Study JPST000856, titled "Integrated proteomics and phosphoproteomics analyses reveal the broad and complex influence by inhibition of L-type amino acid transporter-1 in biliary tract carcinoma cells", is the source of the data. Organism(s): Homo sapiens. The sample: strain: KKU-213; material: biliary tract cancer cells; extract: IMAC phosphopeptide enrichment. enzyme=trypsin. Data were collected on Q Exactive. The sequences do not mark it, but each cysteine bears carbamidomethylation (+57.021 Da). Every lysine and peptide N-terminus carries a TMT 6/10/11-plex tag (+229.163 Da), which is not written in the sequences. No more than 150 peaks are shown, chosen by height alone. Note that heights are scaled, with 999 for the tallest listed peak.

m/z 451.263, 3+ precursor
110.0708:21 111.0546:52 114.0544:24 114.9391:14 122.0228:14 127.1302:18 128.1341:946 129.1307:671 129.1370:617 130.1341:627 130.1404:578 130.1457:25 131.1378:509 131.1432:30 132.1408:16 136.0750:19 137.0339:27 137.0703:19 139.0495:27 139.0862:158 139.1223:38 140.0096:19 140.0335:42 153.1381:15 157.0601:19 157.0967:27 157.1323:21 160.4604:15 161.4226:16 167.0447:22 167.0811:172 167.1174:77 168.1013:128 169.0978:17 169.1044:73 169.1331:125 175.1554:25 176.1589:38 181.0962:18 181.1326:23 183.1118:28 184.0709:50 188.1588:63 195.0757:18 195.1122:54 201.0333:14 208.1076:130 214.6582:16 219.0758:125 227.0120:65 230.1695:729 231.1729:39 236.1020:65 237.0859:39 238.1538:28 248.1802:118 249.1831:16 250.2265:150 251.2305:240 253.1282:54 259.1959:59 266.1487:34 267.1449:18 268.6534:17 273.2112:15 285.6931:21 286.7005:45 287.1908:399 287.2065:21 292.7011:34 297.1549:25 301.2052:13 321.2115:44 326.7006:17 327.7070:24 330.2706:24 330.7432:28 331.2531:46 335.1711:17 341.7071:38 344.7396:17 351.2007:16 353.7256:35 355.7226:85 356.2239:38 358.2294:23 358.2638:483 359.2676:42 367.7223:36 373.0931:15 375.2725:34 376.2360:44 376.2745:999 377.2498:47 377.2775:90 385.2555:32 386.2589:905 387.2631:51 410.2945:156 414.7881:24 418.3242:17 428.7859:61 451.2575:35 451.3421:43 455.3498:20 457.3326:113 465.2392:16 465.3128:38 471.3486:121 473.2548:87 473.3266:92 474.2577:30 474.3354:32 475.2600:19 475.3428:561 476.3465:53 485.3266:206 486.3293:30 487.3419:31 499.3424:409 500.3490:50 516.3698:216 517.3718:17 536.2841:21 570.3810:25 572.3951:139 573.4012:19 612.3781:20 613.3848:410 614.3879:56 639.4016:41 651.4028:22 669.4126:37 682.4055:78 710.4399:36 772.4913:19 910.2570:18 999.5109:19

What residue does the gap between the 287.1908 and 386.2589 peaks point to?
Between the peaks lies a gap of 99.0681, matching valine (V), for which the residue mass is 99.0684.

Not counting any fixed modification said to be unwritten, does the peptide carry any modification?
Modified: yes (phosphorylation on S5).

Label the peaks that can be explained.
376.2745 y1
475.3428 y2
572.3951 y3
286.7005 y3 2+
287.1908 b1
386.2589 b2
499.3424 b3
613.3848 b4
457.3326 y2-H2O
321.2115 y4-H3PO4 2+
682.4055 b5-H3PO4
259.1959 a1
358.2638 a2
471.3486 a3
230.1695 tag ion
127.1302 reporter ion
128.1341 reporter ion
129.1307 reporter ion
129.1370 reporter ion
130.1341 reporter ion
130.1404 reporter ion
130.1457 reporter ion
131.1378 reporter ion
131.1432 reporter ion
132.1408 reporter ion isotope
231.1729 tag ion isotope
359.2676 a2 isotope
377.2775 y1 isotope
387.2631 b2 isotope
476.3465 y2 isotope
500.3490 b3 isotope
573.4012 y3 isotope
614.3879 b4 isotope

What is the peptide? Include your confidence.
GVLNS(ph)PVK
Conf.: 99%

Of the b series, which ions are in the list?
b1, b2, b3 and b4.

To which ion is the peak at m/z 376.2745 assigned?
For m/z 376.2745, the assignment is y1: the last residue (K), charge 1+.

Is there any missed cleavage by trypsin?
Missed sites: 0.